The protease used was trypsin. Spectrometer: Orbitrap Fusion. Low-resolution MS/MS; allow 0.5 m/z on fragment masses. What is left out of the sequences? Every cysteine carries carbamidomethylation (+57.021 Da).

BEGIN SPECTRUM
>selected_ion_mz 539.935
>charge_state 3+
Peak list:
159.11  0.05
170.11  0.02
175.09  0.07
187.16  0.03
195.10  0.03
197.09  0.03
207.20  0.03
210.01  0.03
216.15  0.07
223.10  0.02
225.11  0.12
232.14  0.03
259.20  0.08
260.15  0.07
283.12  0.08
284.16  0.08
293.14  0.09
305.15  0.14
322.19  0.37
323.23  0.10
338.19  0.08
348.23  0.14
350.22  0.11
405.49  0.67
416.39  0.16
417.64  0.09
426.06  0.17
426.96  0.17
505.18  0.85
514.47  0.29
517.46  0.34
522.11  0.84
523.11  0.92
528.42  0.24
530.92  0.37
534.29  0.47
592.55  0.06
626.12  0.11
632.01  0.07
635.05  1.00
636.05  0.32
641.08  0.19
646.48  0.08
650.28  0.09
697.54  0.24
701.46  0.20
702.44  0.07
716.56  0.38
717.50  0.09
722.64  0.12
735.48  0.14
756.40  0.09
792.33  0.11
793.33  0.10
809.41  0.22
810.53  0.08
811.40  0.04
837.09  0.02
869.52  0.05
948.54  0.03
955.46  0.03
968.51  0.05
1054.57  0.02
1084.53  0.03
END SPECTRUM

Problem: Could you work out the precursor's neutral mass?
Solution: Result 1616.783 Da; calc: (m/z − 1.00728) × 3.

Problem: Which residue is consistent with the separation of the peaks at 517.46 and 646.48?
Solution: The step is 129.02; glutamate (E) has residue mass 129.04 and matches it.

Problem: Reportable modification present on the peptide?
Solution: No, none to report.

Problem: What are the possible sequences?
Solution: WYSKEDYETLKR
Est. probability: 0.99

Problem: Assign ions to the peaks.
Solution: 175.09 -> y1; 416.39 -> y3; 517.46 -> y4; 259.20 -> y4++; 646.48 -> y5; 635.05 -> y10++; 716.56 -> y11++; 350.22 -> b2; 283.12 -> b4++; 722.64 -> b11++; 626.12 -> y10-H2O++; 955.46 -> b7-NH3; 1084.53 -> b8-NH3; 322.19 -> a2; 405.49 -> y6++ or b6++; 809.41 -> b6 or y6; 534.29 -> p-H2O+++

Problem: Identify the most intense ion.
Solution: mz=635.05; ion=y10++; description=the last 10 residues (SKEDYETLKR), charge 2+

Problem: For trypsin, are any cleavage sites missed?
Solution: 2 left uncut: after K4 and K11.

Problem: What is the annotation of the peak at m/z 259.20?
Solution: What appears at m/z 259.20 is y4++, namely the last 4 residues (TLKR), charge 2+.